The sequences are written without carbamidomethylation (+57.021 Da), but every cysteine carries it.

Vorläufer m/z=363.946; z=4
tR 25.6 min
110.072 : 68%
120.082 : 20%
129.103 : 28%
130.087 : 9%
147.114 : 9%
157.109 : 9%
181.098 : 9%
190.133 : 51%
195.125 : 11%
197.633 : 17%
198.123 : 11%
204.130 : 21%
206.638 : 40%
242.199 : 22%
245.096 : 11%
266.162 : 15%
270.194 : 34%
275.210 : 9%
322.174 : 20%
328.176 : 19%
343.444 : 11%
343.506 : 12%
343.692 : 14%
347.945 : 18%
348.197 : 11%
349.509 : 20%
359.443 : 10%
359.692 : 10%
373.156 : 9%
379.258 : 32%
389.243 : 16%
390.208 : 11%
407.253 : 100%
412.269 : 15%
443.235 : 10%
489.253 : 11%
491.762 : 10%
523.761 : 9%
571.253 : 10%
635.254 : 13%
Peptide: RLHPM[Oxidation]QFDHKK
How sure: near certain, 99%
Modified residues: oxidation on M5
Elemental formula: C64H101N21O16S
Calculated mass: 1451.7456 Da
Explained intensity: 75%
Protein match: Mediator of RNA polymerase II transcription subunit 7 (MED7, O43513)
Protein positions: 66-76
Precursor neutral mass: 1451.755 Da
Explained peaks: 407.253: b3 | 110.072: imm(H) | 206.638: y3^2 | 270.194: b2 | 379.258: a3 | 129.103: y1-18 | 242.199: a2 | 204.130: b3^2 | 120.082: imm(F) | 349.509: y8^3 | 347.945: prec-64^4 | 389.243: b3-18 | 266.162: internal HK | 412.269: y3 | 635.254: internal PM[Oxidation]QFD | 348.197: prec-64^4 13C | 195.125: b3-18^2 | 245.096: internal PM[Oxidation] | 390.208: b6^2 | 198.123: y3-17^2 | 359.692: prec-17^4 | 491.762: y8-64^2 | 359.443: prec-18^4 | 147.114: y1 | 130.087: y1-17 | 523.761: y8^2 | 373.156: internal PM[Oxidation]Q | 275.210: y2

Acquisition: Sampled organism(s): Homo sapiens. Fragmentation: HCD.